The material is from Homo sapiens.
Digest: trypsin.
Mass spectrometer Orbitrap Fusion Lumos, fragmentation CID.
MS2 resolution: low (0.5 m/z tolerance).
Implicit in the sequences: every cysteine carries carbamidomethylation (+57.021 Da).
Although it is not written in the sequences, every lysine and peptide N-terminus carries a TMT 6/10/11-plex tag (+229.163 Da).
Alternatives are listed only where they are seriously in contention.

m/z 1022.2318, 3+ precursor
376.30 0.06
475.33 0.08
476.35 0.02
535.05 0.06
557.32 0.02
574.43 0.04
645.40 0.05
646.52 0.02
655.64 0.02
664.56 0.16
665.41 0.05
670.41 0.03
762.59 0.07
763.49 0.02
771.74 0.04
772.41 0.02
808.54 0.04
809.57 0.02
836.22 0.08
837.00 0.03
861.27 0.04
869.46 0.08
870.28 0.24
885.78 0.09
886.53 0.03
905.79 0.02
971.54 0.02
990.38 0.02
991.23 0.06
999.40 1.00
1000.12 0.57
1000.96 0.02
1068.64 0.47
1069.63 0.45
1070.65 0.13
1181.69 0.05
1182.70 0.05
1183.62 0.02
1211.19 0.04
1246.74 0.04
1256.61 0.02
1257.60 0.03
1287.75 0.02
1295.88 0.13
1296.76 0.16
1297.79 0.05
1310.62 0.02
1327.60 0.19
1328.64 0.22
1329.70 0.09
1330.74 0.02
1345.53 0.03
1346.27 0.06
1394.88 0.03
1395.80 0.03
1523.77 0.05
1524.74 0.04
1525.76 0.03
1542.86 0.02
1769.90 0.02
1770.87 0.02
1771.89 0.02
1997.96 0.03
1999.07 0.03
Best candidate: VIVEDQNDNAPVFVNLPYYAVVK [very strong]
Elemental formula: C137[13C]8H224N30[15N]2O40 | Precursor mass error: +1.6 ppm | Share of listed intensity explained: 50% | Cleavages seen: 14 of 22 | From protein: Protocadherin Fat 1 (FAT1, Q14517) | Position in protein: 2069-2091 | Species: Homo sapiens | Stretches of unproven order: V1-E4, D5-N9, P11-V12
Fragment assignments: b16 2+ (999.40); y7 (1068.64); b10 (1327.60); b10 2+ (664.56); b21 2+ or y9 (1295.88); b14 2+ (885.78); y13 2+ (869.46); y2 (475.33); y7 2+ (535.05); y1 (376.30); y8 (1181.69); y4 (645.40); b12 (1523.77); y3 (574.43); b12 isotope (1524.74); y11 2+ (771.74); y5 (808.54); b4 (670.41); y10 isotope (1395.80); y10 (1394.88); y4 isotope (646.52); y3-NH3 (557.32); b14 isotope (1770.87); b9 (1256.61); y5 isotope (809.57); b14 (1769.90); y6 (971.54); y2 isotope (476.35)